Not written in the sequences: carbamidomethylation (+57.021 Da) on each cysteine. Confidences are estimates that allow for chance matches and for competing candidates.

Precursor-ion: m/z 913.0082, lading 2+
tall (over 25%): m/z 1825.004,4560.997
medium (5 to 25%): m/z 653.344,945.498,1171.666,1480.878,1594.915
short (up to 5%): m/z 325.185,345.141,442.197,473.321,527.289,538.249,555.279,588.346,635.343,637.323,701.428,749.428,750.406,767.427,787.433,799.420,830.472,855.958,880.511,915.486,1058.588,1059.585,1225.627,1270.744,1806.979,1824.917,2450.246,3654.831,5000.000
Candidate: TENPLVLIDEIDKIGR
Assignment confidence: high
Modifications: none | Chemical formula: C80H137N21O27 | Bond coverage: 11 of 15
Marked peaks: 325.185 internal-NPL, 345.141 b3, 442.197 b4, 473.321 y4, 538.249 b5-NH3, 555.279 b5, 588.346 y5, 637.323 b6-NH3, 701.428 y6, 749.428 b7-H2O, 750.406 b7-NH3, 767.427 b7, 830.472 y7, 880.511 b8, 945.498 y8, 1058.588 y9, 1059.585 y9 iso1, 1171.666 y10, 1270.744 y11, 1480.878 y13, 1594.915 y14, 1825.004 prec

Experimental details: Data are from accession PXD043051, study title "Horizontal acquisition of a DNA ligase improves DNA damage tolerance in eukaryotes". The sample material stems from Adineta vaga. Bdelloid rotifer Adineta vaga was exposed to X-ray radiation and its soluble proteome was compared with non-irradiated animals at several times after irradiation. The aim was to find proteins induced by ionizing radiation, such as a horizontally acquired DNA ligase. Experimental condition: material: whole animal soluble protein extract. Peptides were produced with trypsin as the protease. Instrument | timsTOF Pro.